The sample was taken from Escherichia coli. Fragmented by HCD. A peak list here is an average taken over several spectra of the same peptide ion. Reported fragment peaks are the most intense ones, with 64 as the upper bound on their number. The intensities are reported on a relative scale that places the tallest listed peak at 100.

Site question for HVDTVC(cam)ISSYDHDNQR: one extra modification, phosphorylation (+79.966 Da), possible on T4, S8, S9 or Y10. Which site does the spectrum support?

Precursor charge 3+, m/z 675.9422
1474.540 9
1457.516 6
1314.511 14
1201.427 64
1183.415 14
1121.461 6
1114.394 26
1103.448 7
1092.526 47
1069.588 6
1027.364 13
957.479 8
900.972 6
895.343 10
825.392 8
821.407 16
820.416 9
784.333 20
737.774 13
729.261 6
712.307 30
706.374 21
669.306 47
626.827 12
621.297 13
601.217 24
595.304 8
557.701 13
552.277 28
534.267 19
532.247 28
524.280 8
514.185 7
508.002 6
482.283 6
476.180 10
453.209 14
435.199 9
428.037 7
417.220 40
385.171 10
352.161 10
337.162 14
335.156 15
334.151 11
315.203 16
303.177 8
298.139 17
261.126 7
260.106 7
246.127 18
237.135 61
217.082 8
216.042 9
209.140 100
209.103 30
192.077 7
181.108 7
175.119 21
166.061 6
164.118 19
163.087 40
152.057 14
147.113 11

y7(2+) at 514.185 and y7 at 1027.364 will fit Y10 but will not fit S9. It is Y10, and not S8, that fits y8(2+) at 557.701, y7 at 1027.364 and y8 at 1114.394. A modification at Y10 accounts for b5 at 552.277, b6 at 712.307 and y9 at 1201.427, whereas one at T4 does not. It sits on Y10: HVDTVC(cam)ISSY(ph)DHDNQR.

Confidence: 0.99
Annotated peaks:
y1	175.119
a2	209.140
immonium Y(ph)	216.042
internal DT	217.082
b2	237.135
internal VC(cam)	260.106
y2	303.177
b3-18	334.151
y5(2+)	335.156
b3	352.161
y3	417.220
b4-18	435.199
b4	453.209
internal DTVC(cam)	476.180
y7(2+)	514.185
a5	524.280
y4	532.247
b5-18	534.267
b5	552.277
y8(2+)	557.701
y9(2+)	601.217
y5	669.306
b6	712.307
y11-17(2+)	729.261
y11(2+)	737.774
y6	784.333
b7	825.392
y14(2+)	895.343
y7	1027.364
y8	1114.394
y9-18	1183.415
y9	1201.427
y10	1314.511
y11-17	1457.516
y11	1474.540